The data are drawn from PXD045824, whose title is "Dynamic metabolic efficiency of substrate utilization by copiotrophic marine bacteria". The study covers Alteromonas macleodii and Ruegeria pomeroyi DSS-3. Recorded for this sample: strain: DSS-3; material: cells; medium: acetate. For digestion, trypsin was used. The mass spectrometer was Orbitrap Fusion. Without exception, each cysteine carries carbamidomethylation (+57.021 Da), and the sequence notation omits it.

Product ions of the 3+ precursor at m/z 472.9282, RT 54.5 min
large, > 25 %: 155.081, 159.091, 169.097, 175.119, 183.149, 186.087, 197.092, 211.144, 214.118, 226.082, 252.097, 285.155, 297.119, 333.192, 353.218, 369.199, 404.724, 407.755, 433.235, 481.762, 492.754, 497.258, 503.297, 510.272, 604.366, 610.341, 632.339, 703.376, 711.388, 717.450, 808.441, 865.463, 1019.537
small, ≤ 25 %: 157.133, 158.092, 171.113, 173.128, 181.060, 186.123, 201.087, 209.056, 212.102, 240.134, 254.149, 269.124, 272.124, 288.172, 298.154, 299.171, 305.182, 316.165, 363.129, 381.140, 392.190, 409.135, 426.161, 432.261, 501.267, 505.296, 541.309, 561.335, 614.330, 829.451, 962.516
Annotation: 155.081: int GP, 158.092: y(1)-NH3+, 171.113: int IG, 175.119: y(1)+, 186.087: int NA, 186.123: a(2)+, 197.092: b(2)-NH3+, 212.102: int GPG, 214.118: b(2)+, 285.155: b(3)+, 299.171: int NAI, 369.199: y(3)+, 404.724: y(7)++, 433.235: y(8)++, 481.762: y(9)++, 497.258: y(4)+, 501.267: y(10)-H2O++, 510.272: y(10)++, 610.341: y(5)+, 711.388: y(6)+, 808.441: y(7)+, 865.463: y(8)+, 962.516: y(9)+, 1019.537: y(10)+
Interpretation: VNAIGPGPTLQGHR, probability 99%
Molecular formula: C61H101N21O18; Theoretical neutral mass: 1415.7633 Da; Precursor error: -0.4 ppm; Matched intensity: 48%; Backbone bonds with an ion: 11 of 13; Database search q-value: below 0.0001; Protein: Oxidoreductase, short chain dehydrogenase/reductase family (SPO3638, Q5LMC6); Protein positions: 185-198; Protein's organism: Ruegeria pomeroyi
Another precursor seems to contribute: ENAEAVWK (2+, m/z 473.73): 333.192: y(2)+, 432.261: y(3)+, 503.297: y(4)+, 632.339: y(5)+, 703.376: y(6)+